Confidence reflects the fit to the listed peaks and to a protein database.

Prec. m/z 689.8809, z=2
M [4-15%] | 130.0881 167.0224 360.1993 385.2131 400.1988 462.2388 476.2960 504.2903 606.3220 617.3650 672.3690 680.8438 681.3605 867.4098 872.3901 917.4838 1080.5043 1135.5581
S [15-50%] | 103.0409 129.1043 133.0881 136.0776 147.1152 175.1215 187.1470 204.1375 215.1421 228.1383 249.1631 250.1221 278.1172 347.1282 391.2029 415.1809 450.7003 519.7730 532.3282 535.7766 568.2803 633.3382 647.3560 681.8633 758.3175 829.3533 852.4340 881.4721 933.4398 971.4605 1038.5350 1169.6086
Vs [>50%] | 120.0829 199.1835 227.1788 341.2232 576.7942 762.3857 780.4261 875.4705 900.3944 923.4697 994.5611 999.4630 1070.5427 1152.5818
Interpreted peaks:
mz,ion
175.12,y1
532.33,y4
647.36,y5
762.39,y6
875.47,y7
1038.54,y8
519.77,y8 2+
1152.58,y9
576.79,y9 2+
633.34,y10 2+
227.18,b2
341.22,b3
504.29,b4
1135.56,y9-NH3
568.28,y9-NH3 2+
199.18,a2
476.30,a4
681.36,precursor-NH3 2+
391.20,LNY internal
136.08,immonium Y
Rank 1: LLNYLDDTQKR
Confidence in the match: 99%
Theoretical neutral mass: 1377.7252 Da | Precursor mass error: +16.0 ppm | Intensity explained: 38% | Bond coverage: 8 of 10 | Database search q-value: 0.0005 | Protein: DNA mismatch repair protein MutS (mutS, A0A1D2LYB1)

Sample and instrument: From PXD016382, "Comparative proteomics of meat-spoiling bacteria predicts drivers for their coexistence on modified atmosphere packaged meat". Recorded for this sample: material: bacterial cells; medium: meat simulation medium; time: exponential growth phase. Protease for the digest: trypsin. Spectra from Q Exactive HF-X, fragmentation method HCD.